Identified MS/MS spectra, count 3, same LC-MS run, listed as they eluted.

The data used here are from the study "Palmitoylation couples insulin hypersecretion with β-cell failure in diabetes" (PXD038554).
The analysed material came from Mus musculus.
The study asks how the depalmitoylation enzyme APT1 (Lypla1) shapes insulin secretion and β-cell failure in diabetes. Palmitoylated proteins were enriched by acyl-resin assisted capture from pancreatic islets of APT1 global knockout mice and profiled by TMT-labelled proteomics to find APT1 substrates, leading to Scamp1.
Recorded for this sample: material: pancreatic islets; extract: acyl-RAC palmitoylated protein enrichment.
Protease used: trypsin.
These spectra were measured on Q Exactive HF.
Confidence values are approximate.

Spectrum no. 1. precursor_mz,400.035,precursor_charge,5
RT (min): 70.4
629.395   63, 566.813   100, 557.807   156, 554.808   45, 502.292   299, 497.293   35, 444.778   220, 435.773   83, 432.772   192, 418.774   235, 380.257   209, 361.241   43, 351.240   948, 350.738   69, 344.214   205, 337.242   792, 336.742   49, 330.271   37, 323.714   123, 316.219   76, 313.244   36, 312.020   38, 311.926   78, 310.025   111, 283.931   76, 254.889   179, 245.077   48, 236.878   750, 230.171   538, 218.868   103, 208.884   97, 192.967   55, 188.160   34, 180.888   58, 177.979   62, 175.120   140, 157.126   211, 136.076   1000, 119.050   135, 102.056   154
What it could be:
* [+229.1629]-NK[+229.1629]YEDEINK[+229.1629]R (prob. 99%)
Fragment matches: y1 175.120, y3^2+ 323.714, y4^2+ 380.257, y5^2+ 444.778, y6^2+ 502.292, y7^2+ 566.813, b1 344.214, b2^2+ 351.240, b3^2+ 432.772, b4^2+ 497.293, b5^2+ 554.808, y3-NH3 629.395, y5-H2O^2+ 435.773, y7-H2O^2+ 557.807, a1 316.219, ED internal 245.077, immonium E 102.056, immonium Y 136.076, intact tag 230.171

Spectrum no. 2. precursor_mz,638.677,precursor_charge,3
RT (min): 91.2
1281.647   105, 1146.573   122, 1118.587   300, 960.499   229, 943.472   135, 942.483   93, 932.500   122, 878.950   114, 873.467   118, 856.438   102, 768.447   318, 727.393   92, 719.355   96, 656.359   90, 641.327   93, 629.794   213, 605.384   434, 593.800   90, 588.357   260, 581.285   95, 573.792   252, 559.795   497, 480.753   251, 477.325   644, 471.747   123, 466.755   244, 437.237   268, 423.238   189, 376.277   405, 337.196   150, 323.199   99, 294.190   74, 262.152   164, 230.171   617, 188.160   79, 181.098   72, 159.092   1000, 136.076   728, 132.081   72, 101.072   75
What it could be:
* [+229.1629]-SRAEAESWYQTK[+229.1629] (prob. 99%)
Fragment matches: y1 376.277, y2 477.325, y3 605.384, y4 768.447, b4^2+ 337.196, b6 873.467, b6^2+ 437.237, b7 960.499, b7^2+ 480.753, b8 1146.573, b8^2+ 573.792, b10^2+ 719.355, y3-NH3 588.357, y3-H2O^2+ 294.190, b4-NH3 656.359, b5-NH3 727.393, b6-NH3 856.438, b7-H2O 942.483, b7-NH3 943.472, b7-H2O^2+ 471.747, a7 932.500, a8 1118.587, immonium Q 101.072, immonium Y 136.076, immonium W 159.092, intact tag 230.171

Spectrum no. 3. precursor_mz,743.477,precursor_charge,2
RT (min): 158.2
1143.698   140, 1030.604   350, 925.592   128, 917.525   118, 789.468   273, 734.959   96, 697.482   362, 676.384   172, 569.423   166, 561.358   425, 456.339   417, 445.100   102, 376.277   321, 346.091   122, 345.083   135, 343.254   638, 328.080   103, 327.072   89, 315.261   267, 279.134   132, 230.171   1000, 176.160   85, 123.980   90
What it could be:
* [+229.1629]-LILQIDNAK[+229.1629] (prob. 99%)
Fragment matches: y1 376.277, y3 561.358, y4 676.384, y5 789.468, y6 917.525, y7 1030.604, y8 1143.698, b1 343.254, b2 456.339, b3 569.423, b4 697.482, b6 925.592, a1 315.261, p-NH3^2+ 734.959, intact tag 230.171